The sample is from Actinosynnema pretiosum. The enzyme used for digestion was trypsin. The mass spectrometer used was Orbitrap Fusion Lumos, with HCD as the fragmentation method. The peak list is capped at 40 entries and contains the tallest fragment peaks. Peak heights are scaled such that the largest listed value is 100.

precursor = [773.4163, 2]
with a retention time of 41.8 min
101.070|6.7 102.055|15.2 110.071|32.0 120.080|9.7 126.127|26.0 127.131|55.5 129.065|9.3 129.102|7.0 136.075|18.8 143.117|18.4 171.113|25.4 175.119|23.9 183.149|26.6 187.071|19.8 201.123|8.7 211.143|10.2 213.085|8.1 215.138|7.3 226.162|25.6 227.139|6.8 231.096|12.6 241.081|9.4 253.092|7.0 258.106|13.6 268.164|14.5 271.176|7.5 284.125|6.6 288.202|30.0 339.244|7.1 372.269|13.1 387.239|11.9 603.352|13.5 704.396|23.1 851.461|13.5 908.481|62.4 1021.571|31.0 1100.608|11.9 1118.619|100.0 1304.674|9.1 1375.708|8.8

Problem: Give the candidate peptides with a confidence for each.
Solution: VAAGEPLGFTSVELR
Estimated probability: 0.99

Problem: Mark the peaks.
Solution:
y10	1118.62
y8	908.48
y9	1021.57
y2	288.20
internal PL-CO	183.15
b2	171.11
y1	175.12
y6	704.40
internal GE	187.07
a2	143.12
imm(E)	102.06
internal PLG	268.16
internal AGE	258.11
y7	851.46
y5	603.35
y10-H2O	1100.61
internal PL	211.14
imm(F)	120.08
internal AG	129.07
y12	1304.67
y13	1375.71
y2-NH3	271.18
internal AG-CO	101.07
internal GEP	284.13

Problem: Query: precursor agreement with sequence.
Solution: The mass error is -1.2 ppm, as the calculated m/z is 773.4172.

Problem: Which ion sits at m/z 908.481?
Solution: The signal at m/z 908.481 corresponds to y8, namely the last 8 residues (GFTSVELR), charge 1+.